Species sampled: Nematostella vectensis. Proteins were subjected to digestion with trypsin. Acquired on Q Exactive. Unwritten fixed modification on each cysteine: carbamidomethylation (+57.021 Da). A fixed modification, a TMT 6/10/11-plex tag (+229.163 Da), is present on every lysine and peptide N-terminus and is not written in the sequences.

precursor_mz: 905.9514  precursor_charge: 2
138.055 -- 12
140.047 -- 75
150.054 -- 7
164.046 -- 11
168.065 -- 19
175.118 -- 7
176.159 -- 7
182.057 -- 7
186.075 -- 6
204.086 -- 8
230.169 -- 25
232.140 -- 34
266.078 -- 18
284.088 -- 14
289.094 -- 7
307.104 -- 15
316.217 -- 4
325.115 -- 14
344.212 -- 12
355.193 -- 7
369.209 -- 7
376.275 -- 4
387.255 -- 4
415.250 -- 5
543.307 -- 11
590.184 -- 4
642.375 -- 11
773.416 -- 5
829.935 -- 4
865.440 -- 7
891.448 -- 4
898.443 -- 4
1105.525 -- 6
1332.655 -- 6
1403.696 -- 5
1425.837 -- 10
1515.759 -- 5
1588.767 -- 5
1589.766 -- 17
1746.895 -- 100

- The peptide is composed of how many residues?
  Number of residues: 16.

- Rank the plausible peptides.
  1. NAGAVMM[Oxidation]SGTIVSDGR | good
2. NAGAVM[Oxidation]MSGTIVSDGR | speculative
These differ only in where the modification sits.

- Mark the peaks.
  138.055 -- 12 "unassigned"
140.047 -- 75 "unassigned"
150.054 -- 7 "unassigned"
164.046 -- 11 "unassigned"
168.065 -- 19 "unassigned"
175.118 -- 7 "y1"
176.159 -- 7 "unassigned"
182.057 -- 7 "unassigned"
186.075 -- 6 "unassigned"
204.086 -- 8 "unassigned"
230.169 -- 25 "whole tag"
232.140 -- 34 "y2"
266.078 -- 18 "unassigned"
284.088 -- 14 "unassigned"
289.094 -- 7 "unassigned"
307.104 -- 15 "unassigned"
316.217 -- 4 "a1"
325.115 -- 14 "unassigned"
344.212 -- 12 "b1"
355.193 -- 7 "unassigned"
369.209 -- 7 "unassigned"
376.275 -- 4 "unassigned"
387.255 -- 4 "a2"
415.250 -- 5 "b2"
543.307 -- 11 "b4"
590.184 -- 4 "unassigned"
642.375 -- 11 "b5"
773.416 -- 5 "b6"
829.935 -- 4 "unassigned"
865.440 -- 7 "unassigned"
891.448 -- 4 "y9"
898.443 -- 4 "unassigned"
1105.525 -- 6 "y11-CH4SO"
1332.655 -- 6 "y14-CH4SO"
1403.696 -- 5 "y15-CH4SO"
1425.837 -- 10 "unassigned"
1515.759 -- 5 "b14-CH4SO"
1588.767 -- 5 "unassigned"
1589.766 -- 17 "unassigned"
1746.895 -- 100 "unassigned"

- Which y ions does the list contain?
  y1, y2 and y9.

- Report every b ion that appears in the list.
  b1, b2, b4, b5 and b6.

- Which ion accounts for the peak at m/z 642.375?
  The signal at m/z 642.375 corresponds to b5, namely the first 5 residues (NAGAV), charge 1+.